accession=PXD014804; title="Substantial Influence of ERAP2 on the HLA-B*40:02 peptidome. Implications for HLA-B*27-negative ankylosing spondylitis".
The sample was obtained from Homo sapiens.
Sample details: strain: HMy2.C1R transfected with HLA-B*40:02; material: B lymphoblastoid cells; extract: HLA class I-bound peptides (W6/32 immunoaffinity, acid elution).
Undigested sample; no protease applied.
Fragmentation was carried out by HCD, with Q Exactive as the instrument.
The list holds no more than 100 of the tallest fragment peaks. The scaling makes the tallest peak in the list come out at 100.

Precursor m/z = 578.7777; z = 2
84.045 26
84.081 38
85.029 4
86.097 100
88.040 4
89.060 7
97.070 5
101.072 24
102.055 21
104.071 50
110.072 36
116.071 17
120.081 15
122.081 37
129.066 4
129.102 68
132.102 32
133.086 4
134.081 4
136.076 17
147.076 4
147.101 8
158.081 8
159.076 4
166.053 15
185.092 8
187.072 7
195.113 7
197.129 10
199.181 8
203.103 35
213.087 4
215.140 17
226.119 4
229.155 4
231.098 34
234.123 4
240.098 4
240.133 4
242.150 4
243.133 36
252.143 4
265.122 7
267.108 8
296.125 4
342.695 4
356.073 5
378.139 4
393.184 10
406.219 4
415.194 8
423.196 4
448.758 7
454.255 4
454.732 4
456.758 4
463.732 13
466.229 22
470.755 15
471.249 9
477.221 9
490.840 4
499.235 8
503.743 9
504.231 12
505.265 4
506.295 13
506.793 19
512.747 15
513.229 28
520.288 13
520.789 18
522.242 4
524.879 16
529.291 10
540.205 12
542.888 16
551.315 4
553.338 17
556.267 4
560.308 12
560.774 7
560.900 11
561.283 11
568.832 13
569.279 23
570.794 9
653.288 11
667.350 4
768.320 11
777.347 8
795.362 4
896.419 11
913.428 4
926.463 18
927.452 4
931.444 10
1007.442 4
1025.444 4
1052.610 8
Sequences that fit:
1. TEDGHIDKEL (prob. 0.99)
Mods: none
Elemental formula: C48H77N13O20
Monoisotopic mass: 1155.5408 Da
Cleavages seen: 7 of 9
Protein match: Copper homeostasis protein cutC homolog (CUTC, Q9NTM9)
Residues: 120-129
Protein's organism: Homo sapiens
Precursor neutral mass: 1155.541 Da
Stretches of unproven order: T1-E2, G4-H5
Assignments: immonium E-H2O (84.05), immonium K-NH3 (84.08), immonium L/I (86.10), immonium D (88.04), immonium E (102.06), immonium H (110.07), y1+ (132.10), a2+ (203.10), b2-H2O+ (213.09), b2+ (231.10), y2-H2O+ (243.13), y7++ (406.22), int DGHI (423.20), y8-H2O++ (454.73), y8++ (463.73), b9-H2O++ (504.23), b9++ (513.23), b5+ (540.21), b6+ (653.29), b7+ (768.32), b8+ (896.42), y8+ (926.46), b9-H2O+ (1007.44), b9+ (1025.44)